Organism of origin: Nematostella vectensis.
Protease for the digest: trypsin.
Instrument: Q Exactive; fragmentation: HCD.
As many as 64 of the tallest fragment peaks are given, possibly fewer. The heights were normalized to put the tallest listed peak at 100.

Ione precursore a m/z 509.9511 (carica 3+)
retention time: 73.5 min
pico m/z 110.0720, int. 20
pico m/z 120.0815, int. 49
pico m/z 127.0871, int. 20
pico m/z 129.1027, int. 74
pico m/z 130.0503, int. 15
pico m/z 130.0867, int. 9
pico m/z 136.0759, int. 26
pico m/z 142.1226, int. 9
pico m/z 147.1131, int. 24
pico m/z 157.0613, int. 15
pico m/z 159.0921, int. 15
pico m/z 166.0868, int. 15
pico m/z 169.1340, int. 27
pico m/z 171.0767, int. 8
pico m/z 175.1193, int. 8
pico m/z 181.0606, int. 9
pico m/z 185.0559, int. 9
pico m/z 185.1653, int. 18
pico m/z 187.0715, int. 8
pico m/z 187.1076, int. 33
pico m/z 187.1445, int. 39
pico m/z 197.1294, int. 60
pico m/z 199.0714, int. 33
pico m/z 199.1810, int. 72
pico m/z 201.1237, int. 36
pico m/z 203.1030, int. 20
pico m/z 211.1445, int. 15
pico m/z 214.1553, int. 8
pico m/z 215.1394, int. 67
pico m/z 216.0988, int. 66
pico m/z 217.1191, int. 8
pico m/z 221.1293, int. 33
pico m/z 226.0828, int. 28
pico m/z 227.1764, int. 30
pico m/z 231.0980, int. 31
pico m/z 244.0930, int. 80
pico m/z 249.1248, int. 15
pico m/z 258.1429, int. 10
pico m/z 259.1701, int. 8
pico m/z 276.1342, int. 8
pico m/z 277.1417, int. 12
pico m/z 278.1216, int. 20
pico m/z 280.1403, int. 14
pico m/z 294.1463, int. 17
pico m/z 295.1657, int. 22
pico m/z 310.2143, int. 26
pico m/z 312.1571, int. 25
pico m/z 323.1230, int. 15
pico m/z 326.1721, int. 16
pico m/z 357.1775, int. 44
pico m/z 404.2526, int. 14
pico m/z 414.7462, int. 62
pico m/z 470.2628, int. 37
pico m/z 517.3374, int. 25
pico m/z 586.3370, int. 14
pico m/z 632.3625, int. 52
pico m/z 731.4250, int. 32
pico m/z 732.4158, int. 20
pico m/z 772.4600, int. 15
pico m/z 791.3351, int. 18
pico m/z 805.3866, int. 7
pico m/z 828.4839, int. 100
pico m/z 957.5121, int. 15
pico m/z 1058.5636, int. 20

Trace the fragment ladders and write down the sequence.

In neutral form, the 3+ precursor at m/z 509.9511 has a mass of 1526.831 Da.

y series, read from the C-terminus, beginning at water plus a proton (19.018):
y1 147.1131: +128.0953 = K
y3 404.2526: +257.1395 = a mass that would fit E + K, or R + T
y4 517.3374: +113.0848 = L/I
y5 632.3625: +115.0251 = D
y6 731.4250: +99.0625 = V
y7 828.4839: +97.0589 = P
y8 957.5121: +129.0282 = E
y9 1058.5636: +101.0515 = T
Going from the last y ion to the whole peptide (MH+): 469.28 = an unread stretch

Series: b; read from: N-terminus; start: a proton (1.007):
b2 244.0930: +243.0857 = a mass that would fit D + Q, or E + N, or G + W
b3 357.1775: +113.0845 = L/I
b4 470.2628: +113.0853 = L/I

Sequence with mass gaps: [243.0857 Da]LLTEPVDL[257.1395 Da]K. L is written for L/I.

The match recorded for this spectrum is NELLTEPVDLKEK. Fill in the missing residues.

- NE: calculated 243.086, observed 243.0857
- KE: calculated 257.138, observed 257.1395
Calculated mass 1526.819 Da; observed 1526.831 Da.

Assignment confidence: very strong, 99%
Fragment annotation: 129.1027 -> y1-H2O+, 130.0867 -> y1-NH3+, 147.1131 -> y1+, 216.0988 -> a2+, 226.0828 -> b2-H2O+, 244.0930 -> b2+, 258.1429 -> y2-H2O+, 259.1701 -> y4++, 312.1571 -> internal PVD, 326.1721 -> internal EPV, 357.1775 -> b3+, 404.2526 -> y3+, 414.7462 -> y7++, 470.2628 -> b4+, 517.3374 -> y4+, 586.3370 -> y10++, 632.3625 -> y5+, 731.4250 -> y6+, 828.4839 -> y7+, 957.5121 -> y8+, 1058.5636 -> y9+